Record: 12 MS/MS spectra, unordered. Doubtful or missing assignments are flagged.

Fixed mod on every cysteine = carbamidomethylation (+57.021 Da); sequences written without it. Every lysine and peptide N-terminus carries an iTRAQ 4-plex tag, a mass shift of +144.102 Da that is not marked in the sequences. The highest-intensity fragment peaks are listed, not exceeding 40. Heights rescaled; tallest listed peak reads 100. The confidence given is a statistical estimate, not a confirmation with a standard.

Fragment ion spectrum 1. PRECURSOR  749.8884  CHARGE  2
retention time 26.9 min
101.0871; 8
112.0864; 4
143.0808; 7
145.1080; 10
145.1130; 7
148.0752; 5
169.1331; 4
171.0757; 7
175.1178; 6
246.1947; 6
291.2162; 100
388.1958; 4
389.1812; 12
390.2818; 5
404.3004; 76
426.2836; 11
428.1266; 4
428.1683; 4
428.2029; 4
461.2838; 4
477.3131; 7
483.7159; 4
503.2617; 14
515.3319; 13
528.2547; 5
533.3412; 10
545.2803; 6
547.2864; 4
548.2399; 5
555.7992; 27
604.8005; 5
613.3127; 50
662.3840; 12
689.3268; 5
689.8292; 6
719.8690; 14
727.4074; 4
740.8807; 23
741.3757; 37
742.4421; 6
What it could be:
- EDRYEEEIK - 0.99
Modified residues: only the fixed ones | Theoretical neutral mass: 1497.7555 Da | Matched intensity: 74% | Source protein: Tropomyosin alpha-1 chain (TPM1, P09493)
Annotation: 291.22: y(1), 404.30: y(2), 533.34: y(3), 662.38: y(4), 555.80: y(7)++, 613.31: y(8)++, 389.18: b(2), 545.28: b(3), 483.72: b(6)++, 548.24: b(7)++, 515.33: y(3)-H2O, 547.29: y(7)-NH3++, 604.80: y(8)-NH3++, 528.25: b(3)-NH3, 740.88: prec-H2O++, 741.38: prec-NH3++, 112.09: imm(R-NH3), 145.11: whole tag

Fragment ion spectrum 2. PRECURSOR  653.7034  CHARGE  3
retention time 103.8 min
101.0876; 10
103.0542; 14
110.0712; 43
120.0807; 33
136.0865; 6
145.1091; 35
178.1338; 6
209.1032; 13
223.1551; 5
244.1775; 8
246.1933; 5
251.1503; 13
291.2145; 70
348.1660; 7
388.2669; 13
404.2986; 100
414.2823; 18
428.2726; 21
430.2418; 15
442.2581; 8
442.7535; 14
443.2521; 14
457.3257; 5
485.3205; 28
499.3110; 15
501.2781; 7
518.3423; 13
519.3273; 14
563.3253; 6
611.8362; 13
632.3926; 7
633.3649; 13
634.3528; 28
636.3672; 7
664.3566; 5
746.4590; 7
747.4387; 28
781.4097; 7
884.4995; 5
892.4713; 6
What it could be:
- LMNRPQAILNCVNK - 0.60
- something unlisted - 0.40
Annotation: 291.21: y(1), 664.36: y(4), 884.50: b(6), 442.75: b(6)++, 145.11: whole tag, 443.25: b(6)++ isotope

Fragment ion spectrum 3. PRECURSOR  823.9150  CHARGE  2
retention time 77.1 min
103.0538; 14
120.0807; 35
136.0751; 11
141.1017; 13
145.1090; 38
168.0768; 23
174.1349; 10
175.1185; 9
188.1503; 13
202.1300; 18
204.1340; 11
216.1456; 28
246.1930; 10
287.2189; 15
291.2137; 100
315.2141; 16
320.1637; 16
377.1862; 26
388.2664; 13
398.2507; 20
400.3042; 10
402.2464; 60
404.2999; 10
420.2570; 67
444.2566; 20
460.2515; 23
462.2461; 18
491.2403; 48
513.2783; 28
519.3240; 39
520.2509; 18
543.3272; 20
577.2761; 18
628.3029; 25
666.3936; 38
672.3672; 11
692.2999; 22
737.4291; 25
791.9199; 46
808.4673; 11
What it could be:
- AVM(ox)DDFAAFVEK - 0.99
Modified residues: oxidation on M3 | Theoretical neutral mass: 1645.8265 Da | Matched intensity: 66% | Source protein: Albumin (ALB, P02768)
Annotation: 291.21: y(1), 420.26: y(2), 519.32: y(3), 666.39: y(4), 737.43: y(5), 808.47: y(6), 216.15: b(1), 315.21: b(2), 462.25: b(3), 577.28: b(4), 692.30: b(5), 402.25: y(2)-H2O, 398.25: b(3)-CH4SO, 513.28: b(4)-CH4SO, 628.30: b(5)-CH4SO, 188.15: a(1), 287.22: a(2), 791.92: prec-CH4SO++, 120.08: imm(F), 145.11: whole tag

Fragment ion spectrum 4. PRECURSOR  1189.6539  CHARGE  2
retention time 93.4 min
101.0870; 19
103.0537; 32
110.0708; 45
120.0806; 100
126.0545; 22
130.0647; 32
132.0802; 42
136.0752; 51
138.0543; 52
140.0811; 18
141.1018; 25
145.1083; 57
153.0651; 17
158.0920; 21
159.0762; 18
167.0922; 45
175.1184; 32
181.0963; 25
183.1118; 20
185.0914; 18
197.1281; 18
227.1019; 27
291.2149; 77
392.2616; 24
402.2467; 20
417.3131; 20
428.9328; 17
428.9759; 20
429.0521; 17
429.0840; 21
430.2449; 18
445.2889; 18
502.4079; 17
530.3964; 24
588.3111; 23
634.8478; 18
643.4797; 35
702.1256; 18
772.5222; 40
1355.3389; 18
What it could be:
- KLLEMEEQAAFLVGSATPR - 0.90
Modified residues: only the fixed ones | Theoretical neutral mass: 2377.2919 Da | Matched intensity: 26% | Source protein: Amine oxidase [copper-containing] 3 (AOC3, Q16853)
Annotation: 175.12: y(1), 588.31: y(6), 417.31: b(1), 530.40: b(2), 643.48: b(3), 772.52: b(4), 158.09: y(1)-NH3, 502.41: a(2), 120.08: imm(F)

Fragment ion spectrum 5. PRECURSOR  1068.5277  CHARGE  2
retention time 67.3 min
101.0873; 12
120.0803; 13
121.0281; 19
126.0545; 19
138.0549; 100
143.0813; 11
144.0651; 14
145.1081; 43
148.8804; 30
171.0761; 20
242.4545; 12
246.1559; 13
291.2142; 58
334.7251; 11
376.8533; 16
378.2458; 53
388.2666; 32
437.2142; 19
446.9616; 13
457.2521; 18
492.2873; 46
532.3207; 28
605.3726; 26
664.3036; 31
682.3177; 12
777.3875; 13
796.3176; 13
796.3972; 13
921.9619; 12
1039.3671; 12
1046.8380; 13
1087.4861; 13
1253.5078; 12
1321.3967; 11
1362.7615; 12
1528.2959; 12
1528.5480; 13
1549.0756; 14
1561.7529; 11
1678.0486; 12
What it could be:
- EYSGTIASEANTYLNSK - 0.90
Modified residues: only the fixed ones | Theoretical neutral mass: 2135.0626 Da | Matched intensity: 37% | Source protein: Apolipoprotein B-100 (APOB, P04114)
Annotation: 291.21: y(1), 378.25: y(2), 492.29: y(3), 605.37: y(4), 437.21: b(2), 682.32: b(5), 664.30: b(5)-H2O, 777.39: b(6)-H2O, 246.16: a(1), 145.11: whole tag

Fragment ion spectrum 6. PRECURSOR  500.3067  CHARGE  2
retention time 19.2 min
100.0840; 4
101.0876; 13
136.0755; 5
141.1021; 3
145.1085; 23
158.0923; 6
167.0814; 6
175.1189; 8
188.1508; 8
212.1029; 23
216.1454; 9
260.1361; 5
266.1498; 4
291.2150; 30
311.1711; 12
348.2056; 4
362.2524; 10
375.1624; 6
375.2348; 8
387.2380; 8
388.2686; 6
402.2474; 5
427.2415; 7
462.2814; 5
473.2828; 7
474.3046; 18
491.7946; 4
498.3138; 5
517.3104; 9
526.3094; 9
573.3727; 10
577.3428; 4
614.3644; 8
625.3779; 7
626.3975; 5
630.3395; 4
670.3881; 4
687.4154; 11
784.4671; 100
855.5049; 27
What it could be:
- APNVVVTR - 0.99
Modified residues: only the fixed ones | Theoretical neutral mass: 998.5995 Da | Matched intensity: 61% | Source protein: Rho GDP-dissociation inhibitor 2 (ARHGDIB, P52566)
Annotation: 175.12: y(1), 375.23: y(3), 474.30: y(4), 573.37: y(5), 687.42: y(6), 784.47: y(7), 216.15: b(1), 427.24: b(3), 526.31: b(4), 625.38: b(5), 158.09: y(1)-NH3, 670.39: y(6)-NH3, 188.15: a(1), 498.31: a(4), 491.79: prec-NH3++, 212.10: int PN, 311.17: int PNV, 145.11: whole tag

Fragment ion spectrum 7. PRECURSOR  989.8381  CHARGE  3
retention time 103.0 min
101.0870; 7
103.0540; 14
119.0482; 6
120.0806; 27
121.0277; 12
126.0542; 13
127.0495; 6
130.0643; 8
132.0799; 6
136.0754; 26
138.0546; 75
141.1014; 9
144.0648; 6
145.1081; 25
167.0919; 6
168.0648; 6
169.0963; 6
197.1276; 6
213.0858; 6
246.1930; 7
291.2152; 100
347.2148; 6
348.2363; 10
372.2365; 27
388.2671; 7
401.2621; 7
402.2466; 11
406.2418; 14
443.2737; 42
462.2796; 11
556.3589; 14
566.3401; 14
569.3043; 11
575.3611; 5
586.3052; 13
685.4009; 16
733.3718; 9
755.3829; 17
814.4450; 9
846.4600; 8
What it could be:
- VQALEEANNDLENKIQDWYDK - 0.90
Modified residues: only the fixed ones | Theoretical neutral mass: 2966.4987 Da | Matched intensity: 48% | Source protein: Keratin, type I cytoskeletal 9 (KRT9, P35527)
Annotation: 291.22: y(1), 406.24: y(2), 569.30: y(3), 755.38: y(4), 372.24: b(2), 443.27: b(3), 556.36: b(4), 685.40: b(5), 814.45: b(6), 136.08: imm(Y), 145.11: whole tag

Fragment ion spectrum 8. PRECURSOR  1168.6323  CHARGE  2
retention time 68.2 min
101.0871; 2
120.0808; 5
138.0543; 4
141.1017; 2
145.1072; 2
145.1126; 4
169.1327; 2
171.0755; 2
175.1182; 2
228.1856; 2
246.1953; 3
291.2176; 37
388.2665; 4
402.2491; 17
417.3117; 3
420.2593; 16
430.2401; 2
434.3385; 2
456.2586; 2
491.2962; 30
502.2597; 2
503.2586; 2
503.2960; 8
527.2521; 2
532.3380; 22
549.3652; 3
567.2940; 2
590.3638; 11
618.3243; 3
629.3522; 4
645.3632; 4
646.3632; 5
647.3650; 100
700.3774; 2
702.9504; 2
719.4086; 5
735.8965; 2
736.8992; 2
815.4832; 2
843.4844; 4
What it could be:
- KDDPVTNLNNAFEVAEK - 0.99
Modified residues: only the fixed ones | Theoretical neutral mass: 2335.2385 Da | Matched intensity: 79% | Source protein: Alpha-actinin-4 (ACTN4, O43707)
Annotation: 291.22: y(1), 420.26: y(2), 491.30: y(3), 590.36: y(4), 719.41: y(5), 417.31: b(1), 532.34: b(2), 647.37: b(3), 843.48: b(5), 700.38: b(10)++, 735.90: b(11)++, 402.25: y(2)-H2O, 629.35: b(3)-H2O, 120.08: imm(F)

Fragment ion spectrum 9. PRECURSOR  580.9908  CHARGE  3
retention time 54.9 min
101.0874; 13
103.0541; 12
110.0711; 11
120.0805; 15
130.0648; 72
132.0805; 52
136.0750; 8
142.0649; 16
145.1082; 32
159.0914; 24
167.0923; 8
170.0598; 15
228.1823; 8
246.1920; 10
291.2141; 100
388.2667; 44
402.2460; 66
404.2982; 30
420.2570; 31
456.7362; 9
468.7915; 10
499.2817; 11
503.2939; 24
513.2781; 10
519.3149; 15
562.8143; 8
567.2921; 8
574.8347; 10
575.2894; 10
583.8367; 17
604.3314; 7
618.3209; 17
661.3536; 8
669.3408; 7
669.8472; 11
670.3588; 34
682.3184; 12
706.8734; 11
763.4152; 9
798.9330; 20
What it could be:
- ALMDETMKELK - 0.99
Modified residues: only the fixed ones | Theoretical neutral mass: 1739.9527 Da | Matched intensity: 30% | Source protein: Apolipoprotein E (APOE, P02649)
Annotation: 291.21: y(1), 404.30: y(2), 468.79: y(5)++, 519.31: y(6)++, 583.84: y(7)++, 706.87: y(9)++, 763.42: y(10)++, 669.34: b(9)++, 574.83: y(7)-H2O++, 145.11: whole tag, 669.85: b(9)++ isotope

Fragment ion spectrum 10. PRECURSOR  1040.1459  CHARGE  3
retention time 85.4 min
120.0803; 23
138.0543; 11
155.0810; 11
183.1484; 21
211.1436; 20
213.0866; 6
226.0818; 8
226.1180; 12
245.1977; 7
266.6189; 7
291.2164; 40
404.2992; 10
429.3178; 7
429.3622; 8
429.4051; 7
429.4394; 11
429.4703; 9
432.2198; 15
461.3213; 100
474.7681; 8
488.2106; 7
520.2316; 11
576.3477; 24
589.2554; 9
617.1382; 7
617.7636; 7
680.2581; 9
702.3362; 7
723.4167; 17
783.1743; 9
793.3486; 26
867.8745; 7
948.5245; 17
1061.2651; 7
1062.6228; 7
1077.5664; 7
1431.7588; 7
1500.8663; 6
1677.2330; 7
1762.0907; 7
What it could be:
- NM(ox)NCIEM(ox)GGNPLENSGFEPGAFDGLK - 0.90
Modified residues: oxidation on M2 and oxidation on M7 | Theoretical neutral mass: 3117.4085 Da | Matched intensity: 65% | Source protein: Biglycan (BGN, P21810)
Annotation: 291.22: y(1), 404.30: y(2), 461.32: y(3), 576.35: y(4), 723.42: y(5), 948.52: y(8), 474.77: y(8)++, 1077.57: y(9), 520.23: b(3), 680.26: b(4), 793.35: b(5), 155.08: int PG, 183.15: int PL-CO, 211.14: int PL, 226.12: int PGA, 120.08: imm(F)

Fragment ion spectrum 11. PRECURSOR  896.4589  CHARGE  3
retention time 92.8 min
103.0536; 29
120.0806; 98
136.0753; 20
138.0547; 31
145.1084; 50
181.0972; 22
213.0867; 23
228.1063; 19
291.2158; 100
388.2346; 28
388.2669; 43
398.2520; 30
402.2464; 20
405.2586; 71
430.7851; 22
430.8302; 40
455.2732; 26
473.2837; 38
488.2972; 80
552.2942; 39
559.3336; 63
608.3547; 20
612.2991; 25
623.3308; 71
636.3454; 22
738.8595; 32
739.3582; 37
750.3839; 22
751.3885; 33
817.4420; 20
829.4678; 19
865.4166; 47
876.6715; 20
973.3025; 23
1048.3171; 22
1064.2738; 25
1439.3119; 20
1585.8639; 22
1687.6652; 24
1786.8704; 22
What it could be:
- AVTGYNDPETGNIISLFQAM(ox)NK - 0.90
Modified residues: oxidation on M20 | Theoretical neutral mass: 2686.3516 Da | Matched intensity: 67% | Source protein: Desmoplakin (DSP, P15924)
Annotation: 291.22: y(1), 405.26: y(2), 552.29: y(3), 623.33: y(4), 751.39: y(5), 473.28: b(4), 636.35: b(5), 750.38: b(6), 865.42: b(7), 388.23: y(2)-NH3, 488.30: y(3)-CH4SO, 559.33: y(4)-CH4SO, 398.25: b(3)-H2O, 455.27: b(4)-H2O, 388.27: a(3), 608.35: a(5), 213.09: int DP, 612.30: int PETGNI, 120.08: imm(F), 136.08: imm(Y), 145.11: whole tag

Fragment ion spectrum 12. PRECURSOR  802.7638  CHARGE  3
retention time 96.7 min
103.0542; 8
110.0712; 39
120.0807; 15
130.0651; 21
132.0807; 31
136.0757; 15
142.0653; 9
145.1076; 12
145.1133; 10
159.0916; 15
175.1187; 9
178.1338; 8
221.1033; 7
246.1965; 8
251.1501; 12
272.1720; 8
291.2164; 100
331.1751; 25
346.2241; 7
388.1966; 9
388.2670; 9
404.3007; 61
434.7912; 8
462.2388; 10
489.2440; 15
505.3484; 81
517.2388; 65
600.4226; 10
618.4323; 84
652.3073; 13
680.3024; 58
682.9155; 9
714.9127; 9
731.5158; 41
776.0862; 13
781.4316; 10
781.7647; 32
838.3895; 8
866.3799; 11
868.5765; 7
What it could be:
- ADGEYWLGLQNM(ox)HLLTLK - 0.99
Modified residues: oxidation on M12 | Theoretical neutral mass: 2405.2657 Da | Matched intensity: 74% | Source protein: Microfibril-associated glycoprotein 4 (MFAP4, P55083)
Annotation: 291.22: y(1), 404.30: y(2), 505.35: y(3), 618.43: y(4), 731.52: y(5), 868.58: y(6), 434.79: y(6)++, 331.18: b(2), 388.20: b(3), 517.24: b(4), 680.30: b(5), 866.38: b(6), 838.39: b(13)++, 600.42: y(4)-H2O, 489.24: a(4), 652.31: a(5), 781.43: prec-CH4SO+++, 251.15: int HL, 110.07: imm(H), 136.08: imm(Y), 159.09: imm(W)

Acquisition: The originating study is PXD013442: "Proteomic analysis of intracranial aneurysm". The sample originates from Homo sapiens. The enzyme used for digestion was trypsin. Instrument and fragmentation method: LTQ Orbitrap, HCD.